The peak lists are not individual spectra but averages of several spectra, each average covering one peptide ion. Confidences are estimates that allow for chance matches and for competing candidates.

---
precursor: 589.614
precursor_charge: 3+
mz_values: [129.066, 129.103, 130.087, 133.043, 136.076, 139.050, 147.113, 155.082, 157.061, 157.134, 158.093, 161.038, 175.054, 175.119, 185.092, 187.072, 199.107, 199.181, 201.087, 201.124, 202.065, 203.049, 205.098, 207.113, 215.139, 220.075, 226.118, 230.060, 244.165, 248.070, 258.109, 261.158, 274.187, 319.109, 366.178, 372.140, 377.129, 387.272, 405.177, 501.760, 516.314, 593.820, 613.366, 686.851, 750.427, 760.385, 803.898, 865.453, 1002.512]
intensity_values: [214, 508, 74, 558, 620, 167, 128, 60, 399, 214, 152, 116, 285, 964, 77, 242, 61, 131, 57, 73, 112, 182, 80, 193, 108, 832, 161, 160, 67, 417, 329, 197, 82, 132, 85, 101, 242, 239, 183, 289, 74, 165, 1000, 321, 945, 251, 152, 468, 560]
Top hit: C[Carbamidomethyl]SFGEAIHDHPELVR, probability 0.99
Chemical formula: C76H115N23O24S
Intensity explained: 67%
Protein: Iron-sulfur cluster assembly protein SufB (sufB, P77522)
Residues the ladder does not order: G4-E5, A6-I7
Peak identities: 133.043 [a1+]; 158.093 [y1-NH3+]; 175.119 [y1+]; 187.072 [internal GE]; 201.087 [internal EA]; 205.098 [internal FG]; 220.075 [a2+]; 230.060 [b2-H2O+]; 248.070 [b2+]; 258.109 [internal GEA]; 274.187 [y2+]; 366.178 [internal IHD]; 377.129 [b3-H2O+]; 387.272 [y3+]; 405.177 [internal FGEA]; 501.760 [y8++]; 516.314 [y4+]; 593.820 [y10++]; 613.366 [y5+]; 686.851 [y12++]; 750.427 [y6+]; 760.385 [y13++]; 803.898 [y14++]; 865.453 [y7+]; 1002.512 [y8+]

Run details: This sample is of Escherichia coli origin. The fragmentation method was HCD.